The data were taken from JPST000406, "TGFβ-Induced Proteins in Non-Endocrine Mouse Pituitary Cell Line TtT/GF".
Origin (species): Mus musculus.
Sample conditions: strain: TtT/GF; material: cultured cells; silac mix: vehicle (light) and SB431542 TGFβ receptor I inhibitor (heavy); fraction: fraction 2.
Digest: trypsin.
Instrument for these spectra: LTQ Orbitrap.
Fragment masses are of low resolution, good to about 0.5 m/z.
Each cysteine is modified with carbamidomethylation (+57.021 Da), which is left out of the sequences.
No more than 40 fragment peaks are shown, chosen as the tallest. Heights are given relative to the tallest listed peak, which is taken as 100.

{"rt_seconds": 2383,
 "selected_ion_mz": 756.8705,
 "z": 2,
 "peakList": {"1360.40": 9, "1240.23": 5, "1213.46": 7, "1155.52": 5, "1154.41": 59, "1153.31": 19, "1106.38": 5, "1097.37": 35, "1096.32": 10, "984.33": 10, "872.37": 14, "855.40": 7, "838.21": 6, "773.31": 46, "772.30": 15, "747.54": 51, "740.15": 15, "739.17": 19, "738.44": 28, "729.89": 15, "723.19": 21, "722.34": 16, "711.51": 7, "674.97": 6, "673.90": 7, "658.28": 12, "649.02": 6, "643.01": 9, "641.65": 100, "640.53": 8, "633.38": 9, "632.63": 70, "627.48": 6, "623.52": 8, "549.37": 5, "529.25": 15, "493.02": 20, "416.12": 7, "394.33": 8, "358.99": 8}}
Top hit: TEQGPQVDETQFK[Label:13C(6)] (confidence 99%)
PTMs: a heavy SILAC label on K13; Monoisotopic mass: 1511.7199 Da; Share of listed intensity explained: 59%; Cleavages seen: 9 of 12; Observed mass: 1511.726 Da; Residues the ladder does not order: T1-E2, P5-Q6, T10-Q11
Labelled peaks:
* 529.25 = y4
* 658.28 = y5
* 773.31 = y6
* 872.37 = y7
* 1097.37 = y9
* 549.37 = y9²⁺
* 1154.41 = y10
* 641.65 = y11²⁺
* 358.99 = b3
* 416.12 = b4
* 984.33 = b9
* 1213.46 = b11
* 1360.40 = b12
* 722.34 = b7-H2O
* 723.19 = b7-NH3
* 838.21 = b8-NH3
* 747.54 = parent-H2O²⁺
* 1155.52 = y10 isotope